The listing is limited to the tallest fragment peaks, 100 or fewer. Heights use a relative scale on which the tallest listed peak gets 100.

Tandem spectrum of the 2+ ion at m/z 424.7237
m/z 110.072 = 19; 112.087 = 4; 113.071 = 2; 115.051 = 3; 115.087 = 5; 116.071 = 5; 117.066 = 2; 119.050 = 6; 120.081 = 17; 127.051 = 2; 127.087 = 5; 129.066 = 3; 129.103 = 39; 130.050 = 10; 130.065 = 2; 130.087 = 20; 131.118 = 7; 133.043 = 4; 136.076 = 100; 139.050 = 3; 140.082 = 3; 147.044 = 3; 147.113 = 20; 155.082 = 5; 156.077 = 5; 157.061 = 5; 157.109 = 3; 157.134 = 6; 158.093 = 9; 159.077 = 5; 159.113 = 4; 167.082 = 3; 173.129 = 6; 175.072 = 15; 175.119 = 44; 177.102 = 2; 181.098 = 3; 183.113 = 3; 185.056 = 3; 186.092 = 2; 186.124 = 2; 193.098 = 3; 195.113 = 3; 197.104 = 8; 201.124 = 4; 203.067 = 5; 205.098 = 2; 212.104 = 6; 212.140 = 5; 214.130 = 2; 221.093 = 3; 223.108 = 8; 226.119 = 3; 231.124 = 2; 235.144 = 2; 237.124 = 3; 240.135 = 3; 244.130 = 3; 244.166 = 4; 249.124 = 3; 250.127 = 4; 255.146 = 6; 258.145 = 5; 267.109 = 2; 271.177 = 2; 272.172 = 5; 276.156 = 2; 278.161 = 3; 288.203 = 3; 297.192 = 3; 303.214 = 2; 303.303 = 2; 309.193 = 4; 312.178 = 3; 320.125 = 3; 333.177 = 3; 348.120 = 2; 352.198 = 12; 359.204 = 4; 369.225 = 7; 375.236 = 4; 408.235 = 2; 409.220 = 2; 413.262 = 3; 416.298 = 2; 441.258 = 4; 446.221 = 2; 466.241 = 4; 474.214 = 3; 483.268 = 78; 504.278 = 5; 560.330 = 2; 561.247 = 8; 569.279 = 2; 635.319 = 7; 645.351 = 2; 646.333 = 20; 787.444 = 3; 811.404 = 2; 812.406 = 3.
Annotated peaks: 175.119 [y1 +R]; 288.203 [y2 +I]; 375.236 [y3 +S]; 504.278 [y4 +E]; 635.319 [y5 +M]; 214.130 [b2 +GR]; 474.214 [b4 +ME]; 561.247 [b5 +S]; 157.109 [y1-H2O]; 158.093 [y1-NH3]; 271.177 [y2-NH3]; 244.130 [y4-NH3 2+]; 197.104 [b2-NH3]; 446.221 [a4]; 112.087 [immonium R-NH3]
Candidates, best first:
1. GRMESIR | 90%
PTMs: none | Molecular formula: C33H61N13O11S | Share of listed intensity explained: 15%

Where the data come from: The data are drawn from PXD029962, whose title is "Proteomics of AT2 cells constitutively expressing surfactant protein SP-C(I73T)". The biological source of the sample is Mus musculus. Sample conditions: strain: C57BL/6J; material: isolated lung alveolar type 2 cells; genotype: Sftpc I73T knock-in with Emc3 deletion in AT2 cells (I73T/CreERT;Emc3 flox/flox). enzyme=trypsin. Precursors were fragmented using HCD; instrument: Q Exactive HF.